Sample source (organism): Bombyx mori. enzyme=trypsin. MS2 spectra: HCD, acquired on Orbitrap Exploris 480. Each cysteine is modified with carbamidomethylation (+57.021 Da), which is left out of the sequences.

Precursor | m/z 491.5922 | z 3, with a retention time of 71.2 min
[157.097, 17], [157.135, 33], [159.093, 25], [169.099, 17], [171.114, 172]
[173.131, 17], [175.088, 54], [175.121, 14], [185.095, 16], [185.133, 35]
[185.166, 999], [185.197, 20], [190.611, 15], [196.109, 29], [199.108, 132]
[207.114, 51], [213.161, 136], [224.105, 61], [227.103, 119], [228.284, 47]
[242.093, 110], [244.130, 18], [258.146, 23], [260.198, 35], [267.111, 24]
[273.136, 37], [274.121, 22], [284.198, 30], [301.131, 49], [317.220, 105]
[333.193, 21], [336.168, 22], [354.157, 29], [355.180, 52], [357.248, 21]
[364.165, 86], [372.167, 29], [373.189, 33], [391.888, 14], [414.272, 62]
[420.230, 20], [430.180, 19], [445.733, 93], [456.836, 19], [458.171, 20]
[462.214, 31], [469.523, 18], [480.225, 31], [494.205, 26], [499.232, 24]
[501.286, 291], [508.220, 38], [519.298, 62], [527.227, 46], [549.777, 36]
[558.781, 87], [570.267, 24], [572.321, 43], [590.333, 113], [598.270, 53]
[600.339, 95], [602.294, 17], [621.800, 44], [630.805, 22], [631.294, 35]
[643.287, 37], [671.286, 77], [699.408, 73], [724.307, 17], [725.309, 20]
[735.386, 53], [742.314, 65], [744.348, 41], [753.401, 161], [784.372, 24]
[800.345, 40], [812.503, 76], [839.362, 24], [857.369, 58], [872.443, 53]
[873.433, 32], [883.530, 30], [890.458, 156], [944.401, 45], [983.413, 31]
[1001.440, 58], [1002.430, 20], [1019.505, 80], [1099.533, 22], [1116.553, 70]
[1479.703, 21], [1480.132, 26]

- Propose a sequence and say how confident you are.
  VIGSPEHYAW(+15.99)GIK, 90%

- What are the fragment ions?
  y2 (260.198), y3 (317.220), y4 (519.298), y5 (590.333), y6 (753.401), y7 (890.458), y7 2+ (445.733), y8 (1019.505), y9 (1116.553), y9 2+ (558.781), y10 2+ (602.294), y11 2+ (630.805), b2 (213.161), y4-H2O (501.286), y7-NH3 (873.433), y9-NH3 (1099.533), y9-H2O 2+ (549.777), y11-H2O 2+ (621.800), a2 (185.166), internal-SP-CO (157.097), internal-IG (171.114), internal-SP (185.095), internal-PE-CO (199.108), internal-PE (227.103), internal-IGS (258.146), internal-EH (267.111), internal-HY-CO (273.136), internal-AW(+15.99) (274.121), internal-HY (301.131), internal-PEH (364.165), internal-HYA (372.167), internal-W(+15.99)GI (373.189), internal-YAW(+15.99)G (494.205), internal-PEHY (527.227), internal-PEHYA (598.270), internal-PEHYAW(+15.99) (800.345), imm W (159.093)

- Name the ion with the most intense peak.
  The peak at m/z 185.166 is assigned to a2, which represents the first 2 residues (VI), charge 1+, minus CO.

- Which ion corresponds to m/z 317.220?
  The signal at m/z 317.220 is annotated y3: the last 3 residues (GIK), charge 1+.